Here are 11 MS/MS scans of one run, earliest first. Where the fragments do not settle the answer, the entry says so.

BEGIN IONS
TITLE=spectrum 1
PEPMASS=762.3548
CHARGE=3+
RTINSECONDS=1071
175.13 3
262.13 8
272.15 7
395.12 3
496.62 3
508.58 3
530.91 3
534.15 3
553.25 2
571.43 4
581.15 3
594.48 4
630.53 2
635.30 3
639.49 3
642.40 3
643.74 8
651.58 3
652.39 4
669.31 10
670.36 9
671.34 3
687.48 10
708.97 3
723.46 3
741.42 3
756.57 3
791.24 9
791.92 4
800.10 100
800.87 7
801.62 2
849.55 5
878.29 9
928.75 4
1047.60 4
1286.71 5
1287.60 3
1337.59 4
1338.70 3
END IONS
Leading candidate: GGGSGNTGVPGASPAAEGNKNQDSR, probability 0.90
Intensity explained: 65% | Backbone bonds with an ion: 8 of 24 | Termini: one end was not made by the enzyme
Interpreted peaks:
- y1, 175.13
- y2, 262.13
- y9, 1047.60
- y12, 1286.71
- y12 2+, 643.74
- y16 2+, 800.10
- y17 2+, 849.55
- y18 2+, 878.29
- y19 2+, 928.75
- b9-H2O, 669.31
- y13 2+ or b9, 687.48
- y16-H2O 2+ or y16-NH3 2+, 791.24
- y12 iso1, 1287.60

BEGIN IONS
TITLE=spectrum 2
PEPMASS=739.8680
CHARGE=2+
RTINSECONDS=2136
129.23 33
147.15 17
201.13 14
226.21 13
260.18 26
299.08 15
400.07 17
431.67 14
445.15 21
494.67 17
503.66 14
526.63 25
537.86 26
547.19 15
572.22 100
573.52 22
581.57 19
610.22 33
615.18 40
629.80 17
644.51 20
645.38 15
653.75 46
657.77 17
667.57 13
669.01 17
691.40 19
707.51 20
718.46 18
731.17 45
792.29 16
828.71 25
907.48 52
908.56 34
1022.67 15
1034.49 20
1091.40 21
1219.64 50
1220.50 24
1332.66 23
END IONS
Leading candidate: GDRQN(+0.98)YEGLGQIK, probability 0.90 or GDRQ(+0.98)NYEGLGQIK, probability 0.05
These differ only in where the modification sits.
Intensity explained: 60% | Backbone bonds with an ion: 8 of 12
Interpreted peaks, taking the likeliest candidate:
- y1, 147.15
- y2, 260.18
- y4, 445.15
- y6, 615.18
- y8, 907.48
- y9, 1022.67
- y11 2+, 653.75
- b5, 572.22
- b9, 1034.49
- b10, 1091.40
- b11, 1219.64
- b11 2+, 610.22
- b12, 1332.66
- y1-H2O, 129.23
- precursor-H2O 2+, 731.17
- y8 iso1, 908.56
- b11 iso1, 1220.50

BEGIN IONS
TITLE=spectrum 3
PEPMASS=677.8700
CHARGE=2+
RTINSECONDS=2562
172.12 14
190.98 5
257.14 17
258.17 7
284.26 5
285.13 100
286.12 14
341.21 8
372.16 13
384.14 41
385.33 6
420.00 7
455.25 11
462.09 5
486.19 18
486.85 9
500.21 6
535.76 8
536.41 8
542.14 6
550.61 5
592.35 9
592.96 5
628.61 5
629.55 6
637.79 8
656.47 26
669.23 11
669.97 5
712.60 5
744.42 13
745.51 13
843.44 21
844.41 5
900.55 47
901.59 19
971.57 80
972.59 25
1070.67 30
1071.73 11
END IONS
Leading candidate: (+43.01)-GALVAGVDEKGPAK, probability 0.85 or something else, probability 0.15
Intensity explained: 76% | Backbone bonds with an ion: 9 of 13
Interpreted peaks:
- y4, 372.16
- y5, 500.21
- y6, 629.55
- y7, 744.42
- y8, 843.44
- y9, 900.55
- y10, 971.57
- y10 2+, 486.19
- y11, 1070.67
- y11 2+, 535.76
- y12 2+, 592.35
- b2, 172.12
- b3, 285.13
- b4, 384.14
- b5, 455.25
- a3, 257.14
- b4 iso1, 385.33
- y8 iso1, 844.41
- y9 iso1, 901.59
- y10 iso1, 972.59
- y11 iso1, 1071.73

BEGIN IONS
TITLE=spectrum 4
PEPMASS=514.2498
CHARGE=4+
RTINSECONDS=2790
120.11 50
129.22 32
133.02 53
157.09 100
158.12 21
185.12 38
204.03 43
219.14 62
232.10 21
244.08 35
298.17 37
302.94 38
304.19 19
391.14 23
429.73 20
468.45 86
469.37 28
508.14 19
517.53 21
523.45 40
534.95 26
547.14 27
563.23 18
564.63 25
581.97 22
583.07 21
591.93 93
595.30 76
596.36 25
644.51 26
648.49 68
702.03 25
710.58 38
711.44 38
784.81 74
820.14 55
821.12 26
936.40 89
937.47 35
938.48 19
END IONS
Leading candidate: ALC(+57.02)AAFDQLKPEN(+0.98)GPHER, probability 0.85 or something else, probability 0.15
Intensity explained: 47% | Backbone bonds with an ion: 6 of 17
Interpreted peaks:
- y2, 304.19
- y5, 595.30
- y5 2+, 298.17
- y8, 936.40
- y13 2+, 784.81
- y13 3+, 523.45
- y14 2+, 820.14
- y14 3+, 547.14
- b2, 185.12
- y11-H2O 2+, 644.51
- y12-H2O 2+, 702.03
- a2 or y1-H2O, 157.09
- y6 or y12 2+, 710.58
- imm. F, 120.11
- y5 iso1, 596.36
- y8 iso1, 937.47

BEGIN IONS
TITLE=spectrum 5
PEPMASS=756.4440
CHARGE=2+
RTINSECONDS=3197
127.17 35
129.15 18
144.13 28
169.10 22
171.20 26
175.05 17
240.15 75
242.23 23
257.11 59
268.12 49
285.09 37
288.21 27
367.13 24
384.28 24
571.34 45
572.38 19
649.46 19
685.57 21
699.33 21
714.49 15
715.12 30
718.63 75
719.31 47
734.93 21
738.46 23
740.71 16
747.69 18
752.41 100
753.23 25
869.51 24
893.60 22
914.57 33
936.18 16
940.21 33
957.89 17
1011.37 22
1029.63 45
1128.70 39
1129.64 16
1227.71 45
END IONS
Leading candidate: K(+43.01)IVVDQSQPTLIK, probability 0.70 or (+43.01)-KIVVDQSQPTLIK, probability 0.10 or something else, probability 0.20
These differ only in where the modification sits.
Protein's organism: Methylorubrum extorquens
Interpreted peaks, taking the likeliest candidate:
- y5, 571.34
- y6, 699.33
- y8, 914.57
- y9, 1029.63
- y10, 1128.70
- y11, 1227.71
- b2, 285.09
- b3, 384.28
- y1-H2O, 129.15
- y2-H2O, 242.23
- b2-NH3, 268.12
- b3-NH3, 367.13
- a1, 144.13
- a2, 257.11
- precursor-H2O 2+, 747.69
- y5 iso1, 572.38
- y10 iso1, 1129.64

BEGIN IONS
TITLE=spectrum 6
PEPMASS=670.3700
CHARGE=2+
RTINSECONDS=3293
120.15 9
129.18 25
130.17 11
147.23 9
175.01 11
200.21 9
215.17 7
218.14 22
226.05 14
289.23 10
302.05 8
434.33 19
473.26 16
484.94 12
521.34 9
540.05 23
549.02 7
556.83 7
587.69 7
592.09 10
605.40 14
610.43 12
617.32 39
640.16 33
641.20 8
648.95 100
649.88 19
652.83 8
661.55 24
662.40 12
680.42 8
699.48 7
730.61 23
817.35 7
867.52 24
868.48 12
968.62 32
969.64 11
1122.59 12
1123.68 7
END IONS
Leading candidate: (+43.01)-SLQTHLSQLAAK, probability 0.90
Intensity explained: 57% | Backbone bonds with an ion: 9 of 11
Interpreted peaks:
- y1, 147.23
- y2, 218.14
- y3, 289.23
- y6, 617.32
- y7, 730.61
- y8, 867.52
- y8 2+, 434.33
- y9, 968.62
- y9 2+, 484.94
- y10 2+, 549.02
- y11 2+, 605.40
- b4, 473.26
- b5, 610.43
- b10, 1122.59
- y1-H2O, 129.18
- y2-H2O, 200.21
- y10-H2O 2+, 540.05
- b2-H2O, 226.05
- precursor-H2O 2+, 661.55
- y8 iso1, 868.48
- y9 iso1, 969.64
- b10 iso1, 1123.68

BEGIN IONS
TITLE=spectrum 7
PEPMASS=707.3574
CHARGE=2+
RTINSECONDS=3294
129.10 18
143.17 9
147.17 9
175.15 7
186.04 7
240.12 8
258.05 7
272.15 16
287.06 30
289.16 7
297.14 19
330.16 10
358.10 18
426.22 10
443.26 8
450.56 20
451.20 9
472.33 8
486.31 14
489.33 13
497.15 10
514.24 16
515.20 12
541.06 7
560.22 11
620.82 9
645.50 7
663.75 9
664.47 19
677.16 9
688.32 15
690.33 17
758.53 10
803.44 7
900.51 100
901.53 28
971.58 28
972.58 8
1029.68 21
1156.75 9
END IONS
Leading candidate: (+43.01)-LTGQAPDQASLNR, probability 0.75 or something else, probability 0.25
Interpreted peaks:
- y1, 175.15
- y2, 289.16
- y4, 489.33
- y5, 560.22
- y6, 688.32
- y7, 803.44
- y8, 900.51
- y9, 971.58
- y11, 1156.75
- b2, 258.05
- b4, 443.26
- b5, 514.24
- y2-NH3, 272.15
- y4-NH3, 472.33
- b2-H2O, 240.12
- b3-H2O, 297.14
- b4-NH3, 426.22
- b5-NH3, 497.15
- a1, 129.10
- a3, 287.06
- a5 or y9 2+, 486.31
- y8 iso1, 901.53
- y9 iso1, 972.58

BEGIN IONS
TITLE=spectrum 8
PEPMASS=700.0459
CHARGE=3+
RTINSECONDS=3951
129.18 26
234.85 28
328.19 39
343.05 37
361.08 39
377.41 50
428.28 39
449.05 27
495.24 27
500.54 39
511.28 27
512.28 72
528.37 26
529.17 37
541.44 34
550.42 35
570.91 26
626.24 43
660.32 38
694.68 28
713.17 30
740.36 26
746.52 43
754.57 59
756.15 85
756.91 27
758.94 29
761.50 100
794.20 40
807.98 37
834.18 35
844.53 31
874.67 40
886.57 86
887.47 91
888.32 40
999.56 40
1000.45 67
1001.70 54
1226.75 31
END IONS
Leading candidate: (+43.01)-TSDLKPAMLVLDQDGKPVK, probability 0.25 or something else, probability 0.75
Interpreted peaks:
- y3, 343.05
- y5, 528.37
- y8, 886.57
- y9, 999.56
- y14 2+, 756.15
- b8, 887.47
- b9, 1000.45
- y1-H2O, 129.18
- y5-NH3, 511.28
- y9 2+ or b9 2+, 500.54
- b8 iso1, 888.32

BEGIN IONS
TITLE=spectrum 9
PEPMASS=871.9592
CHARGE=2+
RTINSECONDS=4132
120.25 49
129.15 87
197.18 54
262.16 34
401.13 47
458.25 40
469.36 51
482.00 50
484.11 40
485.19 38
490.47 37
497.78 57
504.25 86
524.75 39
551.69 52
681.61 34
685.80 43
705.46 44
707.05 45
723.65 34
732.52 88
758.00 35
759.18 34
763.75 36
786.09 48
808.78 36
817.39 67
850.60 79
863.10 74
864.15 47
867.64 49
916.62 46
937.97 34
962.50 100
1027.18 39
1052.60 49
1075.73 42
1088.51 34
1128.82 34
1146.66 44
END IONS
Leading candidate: KNIIQALN(+0.98)DLDWGNK, probability 0.40 or something else, probability 0.60
Interpreted peaks:
- y4, 504.25
- y6, 732.52
- y8, 962.50
- y8 2+, 482.00
- y9, 1075.73
- y10, 1146.66
- b4, 469.36
- y1-H2O, 129.15
- precursor-H2O 2+, 863.10

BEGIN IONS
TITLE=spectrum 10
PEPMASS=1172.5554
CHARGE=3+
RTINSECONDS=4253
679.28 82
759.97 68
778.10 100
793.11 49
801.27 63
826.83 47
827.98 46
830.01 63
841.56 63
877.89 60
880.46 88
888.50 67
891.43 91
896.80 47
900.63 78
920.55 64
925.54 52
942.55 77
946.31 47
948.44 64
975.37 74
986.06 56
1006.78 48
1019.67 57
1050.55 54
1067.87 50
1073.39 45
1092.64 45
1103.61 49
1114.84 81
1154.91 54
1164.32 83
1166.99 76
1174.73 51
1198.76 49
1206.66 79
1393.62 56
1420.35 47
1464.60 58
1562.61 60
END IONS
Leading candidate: TPGHPEYHFTTGVETTTGPLGQGVANSVGMAMGGR with an M+1 precursor, probability 0.75 or something else, probability 0.25
Interpreted peaks:
- y7, 679.28
- y11, 1050.55
- y13, 1206.66
- y17 2+, 801.27
- y18 2+, 830.01
- y19 2+, 880.46
- y25 2+, 1174.73
- b28 3+, 946.31

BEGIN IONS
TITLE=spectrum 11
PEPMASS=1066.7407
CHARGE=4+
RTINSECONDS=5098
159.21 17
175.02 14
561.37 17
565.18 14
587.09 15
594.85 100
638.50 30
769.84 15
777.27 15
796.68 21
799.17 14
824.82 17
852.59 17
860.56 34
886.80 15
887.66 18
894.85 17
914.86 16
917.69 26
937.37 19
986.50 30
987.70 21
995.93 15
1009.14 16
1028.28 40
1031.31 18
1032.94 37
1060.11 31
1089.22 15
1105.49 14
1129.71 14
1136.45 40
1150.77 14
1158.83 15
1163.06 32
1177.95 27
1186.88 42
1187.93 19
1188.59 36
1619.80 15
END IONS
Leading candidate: GRFVTGAYDEEFGVKDVTWLTPTGTEMSPENWNDGNSR with an M+1 precursor, probability 0.60 or something else, probability 0.40
Interpreted peaks:
- y1, 175.02
- y10, 1188.59
- y10 2+, 594.85
- y11 2+, 638.50
- b5, 561.37
- b8, 852.59
- b16 2+, 886.80
- b18 2+, 986.50
- b20 2+, 1136.45
- b21 2+, 1186.88
- y14-NH3, 1619.80
- imm. W, 159.21

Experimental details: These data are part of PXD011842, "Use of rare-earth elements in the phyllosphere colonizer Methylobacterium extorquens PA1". The analysed material came from Methylorubrum extorquens PA1. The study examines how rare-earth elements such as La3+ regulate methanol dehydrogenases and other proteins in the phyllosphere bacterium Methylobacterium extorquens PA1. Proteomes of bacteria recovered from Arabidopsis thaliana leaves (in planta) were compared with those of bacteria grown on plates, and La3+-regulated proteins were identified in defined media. Conditions of this sample: strain: PA1; material: bacterial cells. Digest: trypsin. The spectra come from Orbitrap Fusion, and fragmentation was by HCD. The fragment scans are low resolution (about ±0.5 m/z).